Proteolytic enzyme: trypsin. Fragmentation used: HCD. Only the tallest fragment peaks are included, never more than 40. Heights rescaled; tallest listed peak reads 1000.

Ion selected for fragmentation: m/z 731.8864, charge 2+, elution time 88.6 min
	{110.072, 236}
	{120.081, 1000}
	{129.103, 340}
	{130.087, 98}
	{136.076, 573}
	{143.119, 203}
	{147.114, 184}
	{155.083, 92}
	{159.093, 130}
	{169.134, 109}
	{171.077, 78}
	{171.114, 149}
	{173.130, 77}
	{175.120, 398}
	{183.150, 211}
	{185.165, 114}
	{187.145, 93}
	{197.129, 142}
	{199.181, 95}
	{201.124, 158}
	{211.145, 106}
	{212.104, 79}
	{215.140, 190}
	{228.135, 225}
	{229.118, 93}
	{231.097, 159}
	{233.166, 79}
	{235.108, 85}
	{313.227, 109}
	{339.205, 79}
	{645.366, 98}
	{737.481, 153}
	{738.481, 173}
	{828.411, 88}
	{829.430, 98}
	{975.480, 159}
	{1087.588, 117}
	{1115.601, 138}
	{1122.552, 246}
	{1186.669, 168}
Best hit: LGGIFFFTPLVET with a sodium ion in place of a proton (+21.982 Da) (unlocalised), probability 40%; KAM[+15.9949]LASLDELAER, probability 5%; something else, probability 55%
More than one peptide fits the precursor and some of the fragments.
Neutral mass: 1461.758 Da
Fragment matches, assuming the first: 828.411 is y7; 975.480 is y8; 1122.552 is y9; 171.114 is b2; 228.135 is b3; 143.119 is a2; 120.081 is immonium F